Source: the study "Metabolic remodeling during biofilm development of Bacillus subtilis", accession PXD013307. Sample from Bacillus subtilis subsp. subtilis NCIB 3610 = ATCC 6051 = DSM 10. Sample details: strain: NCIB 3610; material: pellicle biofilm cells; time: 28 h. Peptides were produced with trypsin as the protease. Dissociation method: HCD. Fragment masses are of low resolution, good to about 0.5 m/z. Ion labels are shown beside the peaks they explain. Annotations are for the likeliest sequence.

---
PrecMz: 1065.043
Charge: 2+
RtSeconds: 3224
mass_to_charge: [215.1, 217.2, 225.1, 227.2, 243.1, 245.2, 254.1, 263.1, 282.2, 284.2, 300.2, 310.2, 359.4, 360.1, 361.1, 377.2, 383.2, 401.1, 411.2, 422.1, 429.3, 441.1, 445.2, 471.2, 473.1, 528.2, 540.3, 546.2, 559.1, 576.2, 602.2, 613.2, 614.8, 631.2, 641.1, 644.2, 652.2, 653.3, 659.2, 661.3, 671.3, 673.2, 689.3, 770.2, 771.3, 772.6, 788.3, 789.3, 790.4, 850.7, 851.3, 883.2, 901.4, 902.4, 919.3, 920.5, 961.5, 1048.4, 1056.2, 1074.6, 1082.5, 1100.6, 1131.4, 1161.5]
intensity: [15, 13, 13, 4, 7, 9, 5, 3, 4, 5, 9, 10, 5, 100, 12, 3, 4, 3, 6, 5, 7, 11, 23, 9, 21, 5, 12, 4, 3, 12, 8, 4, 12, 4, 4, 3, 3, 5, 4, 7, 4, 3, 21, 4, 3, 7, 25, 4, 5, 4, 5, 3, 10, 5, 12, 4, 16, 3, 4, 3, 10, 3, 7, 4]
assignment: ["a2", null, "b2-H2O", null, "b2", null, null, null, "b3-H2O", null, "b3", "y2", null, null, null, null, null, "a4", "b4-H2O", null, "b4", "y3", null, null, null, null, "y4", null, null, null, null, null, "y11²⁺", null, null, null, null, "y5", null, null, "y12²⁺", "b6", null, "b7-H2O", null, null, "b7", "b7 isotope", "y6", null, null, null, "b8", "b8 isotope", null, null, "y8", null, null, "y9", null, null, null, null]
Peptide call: ELGEPFDIPGIGNHIVMYK
Conf.: 0.99
PTMs: none
Chemical formula: C98H149N23O28S
Explained intensity: 34%
Cleavages seen: 13 of 18
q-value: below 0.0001
Species: Bacillus subtilis
Precursor neutral mass: 2128.071 Da
Stretches of unproven order: E1-L2, P5-F6, P9-G10, G12-N13, Y18-K19